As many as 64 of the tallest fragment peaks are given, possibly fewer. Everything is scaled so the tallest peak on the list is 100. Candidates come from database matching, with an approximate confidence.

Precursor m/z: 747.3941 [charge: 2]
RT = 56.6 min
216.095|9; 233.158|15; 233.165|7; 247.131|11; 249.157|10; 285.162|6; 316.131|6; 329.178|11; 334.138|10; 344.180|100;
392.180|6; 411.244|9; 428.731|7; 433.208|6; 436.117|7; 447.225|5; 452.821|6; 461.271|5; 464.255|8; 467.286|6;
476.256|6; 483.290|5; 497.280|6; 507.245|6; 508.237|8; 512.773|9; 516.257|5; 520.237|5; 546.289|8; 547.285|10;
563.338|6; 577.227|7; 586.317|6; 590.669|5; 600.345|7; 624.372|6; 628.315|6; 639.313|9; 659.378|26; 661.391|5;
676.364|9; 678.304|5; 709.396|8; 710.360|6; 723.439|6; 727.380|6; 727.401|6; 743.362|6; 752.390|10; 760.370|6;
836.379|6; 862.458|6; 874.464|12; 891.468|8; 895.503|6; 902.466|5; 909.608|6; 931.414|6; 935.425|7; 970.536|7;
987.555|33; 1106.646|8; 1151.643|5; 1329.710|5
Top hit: FIVDAISQLYPVE - very high
Modifications: none; Molecular formula: C71H108N14O21; Monoisotopic mass: 1492.7813 Da; Precursor error: -5.2 ppm; Matched intensity: 37%; Cleavages seen: 6 of 12; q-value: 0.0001; Protein's organism: Caulobacter vibrioides; Measured neutral mass: 1492.774 Da; Peptide ends: one end was not made by the enzyme
Labelled peaks:
a(2) 233.165
y(2) 247.131
y(3) 344.180
y(4) 507.245
b(5) 546.289
b(6) 659.378
b(8) 874.464
b(9)-17 970.536
b(9) 987.555
b(12)-17 1329.710

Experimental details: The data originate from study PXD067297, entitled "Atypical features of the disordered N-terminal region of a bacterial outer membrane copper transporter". Species of origin: Caulobacter vibrioides NA1000. The sample: strain: NA1000; medium: PYE. Proteolysis: trypsin. Tandem mass spectra were obtained on timsTOF Pro.